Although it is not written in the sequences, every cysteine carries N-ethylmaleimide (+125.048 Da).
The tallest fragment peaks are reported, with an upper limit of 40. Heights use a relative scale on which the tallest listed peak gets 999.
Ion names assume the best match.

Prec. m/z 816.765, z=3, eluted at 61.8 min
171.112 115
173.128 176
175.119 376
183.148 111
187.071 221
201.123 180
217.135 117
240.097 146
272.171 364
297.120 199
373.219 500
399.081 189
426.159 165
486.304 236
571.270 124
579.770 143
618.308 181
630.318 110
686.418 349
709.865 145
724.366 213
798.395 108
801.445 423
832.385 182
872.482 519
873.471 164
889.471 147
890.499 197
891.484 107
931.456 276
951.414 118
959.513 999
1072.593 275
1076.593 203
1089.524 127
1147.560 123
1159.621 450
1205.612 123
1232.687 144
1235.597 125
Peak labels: 175.119 is y1+ | 272.171 is y2+ | 373.219 is y3+ | 486.304 is y4+ | 686.418 is y6+ | 801.445 is y7+ | 872.482 is y8+ | 959.513 is y9+ | 1072.593 is y10+ | 1159.621 is y11+ | 832.385 is b7+ | 931.456 is b8+ | 1089.524 is b10+ | 579.770 is b11-H2O++ | 171.112 is internal-AV | 173.128 is internal-SL-CO | 187.071 is internal-AD | 201.123 is internal-SL
Best match: VKEQM[Oxidation]EAVGTSLSLSADSLITPR
Assignment confidence: fairly high, 90%
Bond coverage: 13 of 22
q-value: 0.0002

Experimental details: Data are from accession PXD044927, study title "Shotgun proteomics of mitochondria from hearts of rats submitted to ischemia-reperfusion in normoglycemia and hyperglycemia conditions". The analysed material came from Rattus norvegicus. Study of how hyperglycemia affects heart sensitivity to ischemia-reperfusion. Isolated rat hearts were perfused ex vivo with normoglycemic or hyperglycemic Krebs-Henseleit buffer and submitted to ischemia-reperfusion, and cardiac mitochondria were analysed by label-free shotgun proteomics. Experimental condition: material: cardiac mitochondria; treatment: ex vivo ischemia-reperfusion; medium: hyperglycemic Krebs-Henseleit buffer. Proteolysis: trypsin. The data come from Q Exactive HF.